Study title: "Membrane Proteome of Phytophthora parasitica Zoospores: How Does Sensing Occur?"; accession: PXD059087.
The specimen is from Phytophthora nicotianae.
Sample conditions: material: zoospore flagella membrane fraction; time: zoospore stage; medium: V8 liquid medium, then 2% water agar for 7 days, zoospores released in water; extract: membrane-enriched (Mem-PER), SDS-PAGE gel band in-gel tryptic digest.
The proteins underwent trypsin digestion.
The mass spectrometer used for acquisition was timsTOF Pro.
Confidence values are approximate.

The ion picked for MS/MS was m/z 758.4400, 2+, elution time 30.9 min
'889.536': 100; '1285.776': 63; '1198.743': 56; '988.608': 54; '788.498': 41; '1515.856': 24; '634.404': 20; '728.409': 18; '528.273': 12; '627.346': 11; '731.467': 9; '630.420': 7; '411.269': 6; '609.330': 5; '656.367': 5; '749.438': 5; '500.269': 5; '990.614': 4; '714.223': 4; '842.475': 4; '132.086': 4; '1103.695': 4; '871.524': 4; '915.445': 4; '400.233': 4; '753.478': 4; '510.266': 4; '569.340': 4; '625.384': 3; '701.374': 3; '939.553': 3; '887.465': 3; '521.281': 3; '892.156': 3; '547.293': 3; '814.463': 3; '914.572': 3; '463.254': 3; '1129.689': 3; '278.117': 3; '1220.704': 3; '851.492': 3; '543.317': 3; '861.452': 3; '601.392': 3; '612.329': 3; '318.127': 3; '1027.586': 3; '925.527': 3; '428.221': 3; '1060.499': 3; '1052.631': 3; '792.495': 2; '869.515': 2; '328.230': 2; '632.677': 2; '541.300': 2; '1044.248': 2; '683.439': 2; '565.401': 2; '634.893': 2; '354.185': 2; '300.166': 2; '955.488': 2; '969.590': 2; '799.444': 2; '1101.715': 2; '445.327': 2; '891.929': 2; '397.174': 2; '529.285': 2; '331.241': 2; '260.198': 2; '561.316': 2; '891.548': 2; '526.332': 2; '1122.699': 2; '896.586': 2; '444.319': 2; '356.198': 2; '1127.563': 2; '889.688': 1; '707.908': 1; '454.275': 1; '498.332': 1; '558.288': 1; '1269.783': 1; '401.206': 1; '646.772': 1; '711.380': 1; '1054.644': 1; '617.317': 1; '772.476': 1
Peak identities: y2 at 260.198, b3 at 318.127, b4-H2O at 397.174, y4 at 444.319, a5 at 500.269, b5 at 528.273, b6-H2O at 609.330, y6 at 630.420, y14^2 at 707.908, y7 at 731.467, p-H2O^2 at 749.438, y8 at 788.498, y9-H2O at 871.524, y9 at 889.536, y10 at 988.608, y12 at 1198.743, y13 at 1285.776
Likeliest peptide: TQ[Deamidated]SPIVTGTSVIALK (near certain)
Elemental formula: C67H118N16O23
Precursor error: +6.5 ppm
Share of listed intensity explained: 59%
Cleavages seen: 10 of 14
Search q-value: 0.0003
Source protein: Proteasome subunit beta (AM587_10010161, W2MSG2)
Order taken from the database: P4-I5, S10-V11, I12-A13, L14-K15